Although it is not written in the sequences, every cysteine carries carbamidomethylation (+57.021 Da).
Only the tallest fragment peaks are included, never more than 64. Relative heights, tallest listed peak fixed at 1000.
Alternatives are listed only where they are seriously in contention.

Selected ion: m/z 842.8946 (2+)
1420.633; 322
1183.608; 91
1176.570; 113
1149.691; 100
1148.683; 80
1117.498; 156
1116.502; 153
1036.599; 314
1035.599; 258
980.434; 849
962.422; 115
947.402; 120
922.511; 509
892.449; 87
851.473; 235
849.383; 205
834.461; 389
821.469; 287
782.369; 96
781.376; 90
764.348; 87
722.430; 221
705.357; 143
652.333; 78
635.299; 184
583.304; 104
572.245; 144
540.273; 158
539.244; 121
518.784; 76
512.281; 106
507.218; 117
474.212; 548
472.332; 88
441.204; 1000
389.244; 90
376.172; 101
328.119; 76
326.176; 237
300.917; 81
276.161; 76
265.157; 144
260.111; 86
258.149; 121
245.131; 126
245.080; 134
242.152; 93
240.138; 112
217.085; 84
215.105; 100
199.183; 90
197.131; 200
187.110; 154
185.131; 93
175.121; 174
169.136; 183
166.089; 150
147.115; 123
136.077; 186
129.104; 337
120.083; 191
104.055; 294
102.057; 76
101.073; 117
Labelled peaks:
  166.089 y1 +F
  265.157 y2 +V
  705.357 y6
  217.085 b2 +DT
  849.383 b7
  980.434 b8 +M
  539.244 b9++ +P
  1176.570 b10 +V
  1420.633 b12 +ED
  328.119 b3-H2O
  962.422 b8-H2O
  326.176 int. PVE
  376.172 int. PFM
  441.204 int. PVED
  507.218 int. PFMM
  540.273 int. PVEDV
  102.057 imm E
  104.055 imm M
  120.083 imm F
Top candidate: DTEKPFMMPVEDVF
Estimated confidence: 99%
Modified residues: none
Intensity explained: 38%
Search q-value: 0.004
Termini: one end was not made by the enzyme

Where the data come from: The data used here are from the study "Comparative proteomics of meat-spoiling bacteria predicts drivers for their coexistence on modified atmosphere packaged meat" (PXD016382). Sample conditions: material: bacterial cells; medium: meat simulation medium; time: exponential growth phase. The enzyme used for digestion was trypsin. Fragment spectra were generated by HCD and measured on Q Exactive HF-X.